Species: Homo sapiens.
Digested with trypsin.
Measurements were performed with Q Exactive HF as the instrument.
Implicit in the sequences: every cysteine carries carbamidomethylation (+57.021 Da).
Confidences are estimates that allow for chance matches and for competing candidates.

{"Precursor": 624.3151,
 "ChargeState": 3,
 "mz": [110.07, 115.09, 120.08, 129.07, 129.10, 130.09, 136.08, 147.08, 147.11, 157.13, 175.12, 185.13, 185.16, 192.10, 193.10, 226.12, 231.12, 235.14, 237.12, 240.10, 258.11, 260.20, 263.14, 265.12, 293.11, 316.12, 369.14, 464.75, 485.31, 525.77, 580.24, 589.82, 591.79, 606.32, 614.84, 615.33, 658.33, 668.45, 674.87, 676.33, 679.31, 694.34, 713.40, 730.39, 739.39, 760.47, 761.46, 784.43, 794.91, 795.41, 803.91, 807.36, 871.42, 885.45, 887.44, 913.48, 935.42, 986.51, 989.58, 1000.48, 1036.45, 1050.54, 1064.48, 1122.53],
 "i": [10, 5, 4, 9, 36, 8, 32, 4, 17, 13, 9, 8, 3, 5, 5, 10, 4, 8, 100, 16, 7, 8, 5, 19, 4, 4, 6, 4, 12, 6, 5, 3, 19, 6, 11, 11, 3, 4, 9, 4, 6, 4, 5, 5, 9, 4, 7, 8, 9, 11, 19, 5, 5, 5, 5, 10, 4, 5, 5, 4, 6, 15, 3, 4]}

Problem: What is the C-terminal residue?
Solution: Lysine, i.e. K.

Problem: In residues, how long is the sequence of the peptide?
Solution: A total of 16 residues.

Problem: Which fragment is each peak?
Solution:
- 147.11: y1
- 260.20: y2
- 485.31: y4
- 713.40: y6
- 784.43: y7
- 913.48: y8
- 1050.54: y9
- 525.77: y9++
- 589.82: y10++
- 674.87: y12++
- 739.39: y13++
- 803.91: y14++
- 885.45: y15++
- 265.12: b2
- 129.10: y1-H2O
- 130.09: y1-NH3
- 730.39: y13-H2O++
- 794.91: y14-H2O++
- 237.12: a2
- 226.12: PQ internal
- 293.11: YE internal
- 316.12: EEG internal
- 110.07: H immonium
- 136.08: Y immonium
- 795.41: y14-H2O++ isotope

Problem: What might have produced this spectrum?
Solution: TYEEGLKHEANNPQLK
Confidence: 0.99
Competing matches: none